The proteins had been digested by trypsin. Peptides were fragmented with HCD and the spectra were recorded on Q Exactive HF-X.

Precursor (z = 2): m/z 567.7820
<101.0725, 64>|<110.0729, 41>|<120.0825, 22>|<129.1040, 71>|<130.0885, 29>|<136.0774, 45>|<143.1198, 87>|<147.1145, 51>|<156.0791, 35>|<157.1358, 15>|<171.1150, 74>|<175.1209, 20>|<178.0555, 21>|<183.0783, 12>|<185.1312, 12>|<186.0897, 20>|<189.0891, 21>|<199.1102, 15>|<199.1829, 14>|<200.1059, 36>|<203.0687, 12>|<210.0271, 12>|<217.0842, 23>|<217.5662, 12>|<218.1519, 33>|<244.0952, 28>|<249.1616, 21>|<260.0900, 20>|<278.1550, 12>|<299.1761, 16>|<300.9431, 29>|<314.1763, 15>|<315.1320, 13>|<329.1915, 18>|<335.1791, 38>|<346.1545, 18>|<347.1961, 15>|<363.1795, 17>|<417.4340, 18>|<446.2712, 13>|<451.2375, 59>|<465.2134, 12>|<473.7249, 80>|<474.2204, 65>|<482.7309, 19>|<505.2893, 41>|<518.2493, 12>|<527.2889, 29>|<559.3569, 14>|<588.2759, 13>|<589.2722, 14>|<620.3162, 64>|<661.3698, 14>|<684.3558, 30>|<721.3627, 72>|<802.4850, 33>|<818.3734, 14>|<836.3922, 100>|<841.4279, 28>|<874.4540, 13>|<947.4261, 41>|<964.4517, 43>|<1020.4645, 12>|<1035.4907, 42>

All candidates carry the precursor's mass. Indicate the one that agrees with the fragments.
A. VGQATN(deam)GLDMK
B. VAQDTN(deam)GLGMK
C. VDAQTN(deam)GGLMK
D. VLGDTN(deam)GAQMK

Option B.

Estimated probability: 99%
Annotation: 101.07 is imm Q, 129.10 is y1-18, 130.09 is y1-17, 143.12 is a2, 147.11 is y1, 171.12 is b2, 189.09 is internal DT-28, 200.11 is internal AQ, 217.08 is internal DT, 244.10 is internal QD, 278.16 is y2, 299.18 is b3, 315.13 is internal AQD, 335.18 is y3, 473.72 is y9-18^2+, 474.22 is y9-17^2+, 482.73 is y9^2+, 505.29 is y5, 518.25 is y10^2+, 620.32 is y6, 721.36 is y7, 836.39 is y8, 947.43 is y9-17, 964.45 is y9, 1035.49 is y10